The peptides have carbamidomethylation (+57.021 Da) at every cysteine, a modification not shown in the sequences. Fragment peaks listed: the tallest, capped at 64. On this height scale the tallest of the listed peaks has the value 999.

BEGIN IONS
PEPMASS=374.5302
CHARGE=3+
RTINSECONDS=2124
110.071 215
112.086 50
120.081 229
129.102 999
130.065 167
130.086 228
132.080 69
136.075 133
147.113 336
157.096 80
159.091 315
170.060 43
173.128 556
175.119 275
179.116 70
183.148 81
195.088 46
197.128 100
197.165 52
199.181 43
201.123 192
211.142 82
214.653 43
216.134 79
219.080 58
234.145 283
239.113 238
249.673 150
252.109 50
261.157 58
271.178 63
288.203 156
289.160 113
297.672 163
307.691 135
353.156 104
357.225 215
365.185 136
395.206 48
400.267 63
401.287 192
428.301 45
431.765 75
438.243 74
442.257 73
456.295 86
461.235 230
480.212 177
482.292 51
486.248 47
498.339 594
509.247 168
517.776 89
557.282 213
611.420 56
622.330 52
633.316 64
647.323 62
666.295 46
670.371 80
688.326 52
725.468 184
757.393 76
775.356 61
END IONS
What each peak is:
mz,ion
129.102,y1-H2O+
173.128,a2+
147.113,y1+
159.091,immonium W
234.145,y2+
461.235,y7++
130.086,y1-NH3+
357.225,b3+
557.282,internal RVWD
201.123,b2+
480.212,y4+
365.185,y3+
517.776,y8++
456.295,b4+
216.134,y2-H2O+
757.393,b6+
442.257,internal RVW
179.116,b3++
112.086,immonium R-NH3
666.295,y5+
428.301,a4+
Proposed peptide: SIRVWDMSK
Estimated confidence: near certain
Chemical formula: C49H80N14O14S; Share of listed intensity explained: 48%; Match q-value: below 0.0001; Neutral mass: 1120.569 Da; Residues the ladder does not order: none

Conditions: The study's record names Homo sapiens and Mus musculus. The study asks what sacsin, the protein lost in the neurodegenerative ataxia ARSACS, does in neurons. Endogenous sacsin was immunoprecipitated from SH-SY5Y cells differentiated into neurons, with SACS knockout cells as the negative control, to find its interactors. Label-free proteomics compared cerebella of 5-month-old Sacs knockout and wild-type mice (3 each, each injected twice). Sample details: strain: C57BL/6; material: cerebellum; genotype: wild type; extract: whole tissue lysate (8 M urea); method: Orbitrap Exploris 480. Proteolysis: trypsin. Method used for fragmentation: HCD.